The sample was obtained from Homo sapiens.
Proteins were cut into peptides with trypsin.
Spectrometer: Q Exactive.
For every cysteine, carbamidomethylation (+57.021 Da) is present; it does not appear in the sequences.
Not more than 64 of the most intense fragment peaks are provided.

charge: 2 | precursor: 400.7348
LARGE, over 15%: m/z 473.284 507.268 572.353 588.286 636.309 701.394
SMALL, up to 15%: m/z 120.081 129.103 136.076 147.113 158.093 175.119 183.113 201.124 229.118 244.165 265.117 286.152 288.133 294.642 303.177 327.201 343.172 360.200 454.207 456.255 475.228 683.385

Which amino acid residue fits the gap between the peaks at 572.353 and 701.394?
The residue mass of glutamate (E) is 129.043, which matches the gap of 129.041.

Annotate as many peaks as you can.
* 158.093 = y1-NH3
* 175.119 = y1
* 201.124 = a2
* 229.118 = b2
* 327.201 = int(VIN)
* 343.172 = y3-NH3
* 360.200 = y3
* 456.255 = y4-NH3
* 473.284 = y4
* 572.353 = y5
* 683.385 = y6-H2O
* 701.394 = y6

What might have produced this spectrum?
1) VEVINAR, 0.99